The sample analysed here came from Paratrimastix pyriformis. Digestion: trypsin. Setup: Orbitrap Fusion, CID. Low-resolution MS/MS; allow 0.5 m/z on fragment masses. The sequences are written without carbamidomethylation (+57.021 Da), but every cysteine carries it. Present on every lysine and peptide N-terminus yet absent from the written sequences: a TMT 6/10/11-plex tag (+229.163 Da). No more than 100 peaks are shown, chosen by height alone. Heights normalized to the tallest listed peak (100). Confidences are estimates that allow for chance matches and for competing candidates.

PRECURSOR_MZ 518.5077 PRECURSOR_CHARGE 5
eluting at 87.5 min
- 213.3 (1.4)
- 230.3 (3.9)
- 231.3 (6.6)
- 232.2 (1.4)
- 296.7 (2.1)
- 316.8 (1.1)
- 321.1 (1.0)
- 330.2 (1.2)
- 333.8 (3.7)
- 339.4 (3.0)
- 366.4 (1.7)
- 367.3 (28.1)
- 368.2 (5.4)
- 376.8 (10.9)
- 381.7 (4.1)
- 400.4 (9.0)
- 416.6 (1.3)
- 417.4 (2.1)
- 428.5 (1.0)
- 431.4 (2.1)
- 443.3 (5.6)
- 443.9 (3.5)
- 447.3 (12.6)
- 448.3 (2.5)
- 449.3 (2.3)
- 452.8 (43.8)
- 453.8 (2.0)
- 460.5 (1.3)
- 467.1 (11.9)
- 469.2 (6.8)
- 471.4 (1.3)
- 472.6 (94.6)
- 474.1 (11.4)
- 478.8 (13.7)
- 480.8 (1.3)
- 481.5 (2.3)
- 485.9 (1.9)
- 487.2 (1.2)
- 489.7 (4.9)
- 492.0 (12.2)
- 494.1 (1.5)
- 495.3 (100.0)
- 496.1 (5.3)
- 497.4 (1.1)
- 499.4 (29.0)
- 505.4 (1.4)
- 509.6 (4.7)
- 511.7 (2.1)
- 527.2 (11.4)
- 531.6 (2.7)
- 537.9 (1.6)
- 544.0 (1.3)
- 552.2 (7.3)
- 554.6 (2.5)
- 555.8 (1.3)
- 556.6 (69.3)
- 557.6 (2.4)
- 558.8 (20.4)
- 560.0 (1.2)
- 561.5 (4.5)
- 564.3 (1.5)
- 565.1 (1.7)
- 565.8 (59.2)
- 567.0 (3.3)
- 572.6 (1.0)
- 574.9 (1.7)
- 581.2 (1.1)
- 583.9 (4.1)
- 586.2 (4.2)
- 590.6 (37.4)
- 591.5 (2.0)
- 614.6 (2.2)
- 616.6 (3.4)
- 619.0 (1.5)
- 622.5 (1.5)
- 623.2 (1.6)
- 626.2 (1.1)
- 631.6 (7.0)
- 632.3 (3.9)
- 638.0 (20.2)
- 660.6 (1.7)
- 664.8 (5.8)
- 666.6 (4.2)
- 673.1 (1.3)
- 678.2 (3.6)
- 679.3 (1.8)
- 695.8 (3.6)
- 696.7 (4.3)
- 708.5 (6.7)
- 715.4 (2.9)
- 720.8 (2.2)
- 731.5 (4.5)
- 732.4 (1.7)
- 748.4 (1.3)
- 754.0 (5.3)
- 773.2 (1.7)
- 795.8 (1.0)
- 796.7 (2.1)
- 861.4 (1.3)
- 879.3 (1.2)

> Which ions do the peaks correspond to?
231.3: y2 | 467.1: y4 | 631.6: y9^2+ | 731.5: y11^2+ | 367.3: b1 | 400.4: b9^3+ | 638.0: b13^3+ | 339.4: a1 | 368.2: b1 13C

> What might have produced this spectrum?
HPQLGVHEAELLKPNHVLV (99%)

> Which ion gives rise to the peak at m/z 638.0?
The ion observed at m/z 638.0 is b13^3+. It represents the first 13 residues (HPQLGVHEAELLK), charge 3+.

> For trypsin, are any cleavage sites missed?
It has none.